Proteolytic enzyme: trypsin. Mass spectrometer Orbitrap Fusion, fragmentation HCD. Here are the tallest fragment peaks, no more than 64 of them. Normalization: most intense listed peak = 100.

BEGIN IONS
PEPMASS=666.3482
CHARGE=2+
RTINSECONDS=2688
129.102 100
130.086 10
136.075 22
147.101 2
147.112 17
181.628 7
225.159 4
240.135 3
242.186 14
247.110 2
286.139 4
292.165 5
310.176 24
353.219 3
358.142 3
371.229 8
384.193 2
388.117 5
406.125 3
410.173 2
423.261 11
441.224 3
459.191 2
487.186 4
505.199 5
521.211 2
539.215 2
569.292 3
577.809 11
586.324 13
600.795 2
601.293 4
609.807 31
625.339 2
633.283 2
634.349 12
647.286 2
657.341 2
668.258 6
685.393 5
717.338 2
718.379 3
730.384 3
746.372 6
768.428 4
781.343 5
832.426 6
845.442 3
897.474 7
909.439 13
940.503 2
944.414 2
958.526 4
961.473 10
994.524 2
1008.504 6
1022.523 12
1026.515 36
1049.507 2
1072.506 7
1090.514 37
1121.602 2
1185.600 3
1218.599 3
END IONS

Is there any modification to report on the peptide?
Yes, list oxidation on M5.

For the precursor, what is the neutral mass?
Neutral mass = 2 × (m/z − 1.00728) = 1330.682 Da.

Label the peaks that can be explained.
- y1, 147.112
- y2, 310.176
- y3, 423.261
- y4, 586.324
- y5, 685.393
- y6, 832.426
- y7, 961.473
- y8, 1090.514
- y9, 1218.599
- y9++, 609.807
- b2, 242.186
- b3, 371.229
- b6, 746.372
- b7, 909.439
- b8, 1022.523
- y1-H2O, 129.102
- y1-NH3, 130.086
- y2-H2O, 292.165
- y4-NH3, 569.292
- y6-CH4SO, 768.428
- y7-CH4SO, 897.474
- y8-CH4SO, 1026.515
- y8-H2O, 1072.506
- y9-CH4SO++, 577.809
- y9-NH3++, 601.293
- b2-NH3, 225.159
- b3-H2O, 353.219
- b7-CH4SO, 845.442
- b8-CH4SO, 958.526
- a6, 718.379
- a8, 994.524
- parent-CH4SO++, 634.349
- parent-H2O++, 657.341
- internal-M(ox)V, 247.110
- internal-EEM(ox)-H2O, 388.117
- internal-EEM(ox), 406.125
- internal-M(ox)VY, 410.173
- internal-EEM(ox)V, 505.199
- internal-EM(ox)VY, 539.215
- imm(Y), 136.075

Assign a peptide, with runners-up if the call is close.
LKEEM(ox)VYLYK, 99%

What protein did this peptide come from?
Nucleic acid-binding protein (MGN6.19, F4JXC2), residues 322 to 331 (shared; other genes: 4).